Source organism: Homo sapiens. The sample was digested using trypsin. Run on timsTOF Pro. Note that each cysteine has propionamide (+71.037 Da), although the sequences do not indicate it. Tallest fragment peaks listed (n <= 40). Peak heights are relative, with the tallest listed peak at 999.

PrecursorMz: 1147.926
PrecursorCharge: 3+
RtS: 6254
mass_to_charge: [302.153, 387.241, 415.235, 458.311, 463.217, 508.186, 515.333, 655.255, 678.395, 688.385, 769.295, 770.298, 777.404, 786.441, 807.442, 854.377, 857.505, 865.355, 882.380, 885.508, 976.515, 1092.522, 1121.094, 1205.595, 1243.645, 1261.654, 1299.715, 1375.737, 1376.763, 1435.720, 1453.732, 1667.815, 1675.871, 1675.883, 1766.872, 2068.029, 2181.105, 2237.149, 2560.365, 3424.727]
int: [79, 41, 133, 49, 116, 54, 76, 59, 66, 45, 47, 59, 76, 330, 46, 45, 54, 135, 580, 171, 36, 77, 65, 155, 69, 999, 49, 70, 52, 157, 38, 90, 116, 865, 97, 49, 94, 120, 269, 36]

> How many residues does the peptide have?
A total of 31 residues.

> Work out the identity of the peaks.
458.311	y4
515.333	y5 +G
678.395	y6 +Y
807.442	y7 +E
1261.654	y12
1675.883	y16
2237.149	y21
2560.365	y24 +PLI
508.186	b4
655.255	b5 +F
769.295	b6 +N
882.380	b7 +I
1092.522	b9 +PL
1205.595	b10 +I
1453.732	b12 +TF
1667.815	b14 +VD
1766.872	b15 +V
2068.029	b18 +PGF
2181.105	b19 +L
1243.645	y12-H2O
865.355	b7-NH3
1435.720	b12-H2O
415.235	int PGFL
463.217	int TFVD

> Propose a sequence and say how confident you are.
FCDAFNIPLITFVDVPGFLPGTAQEYGGIIR (very strong, 99%)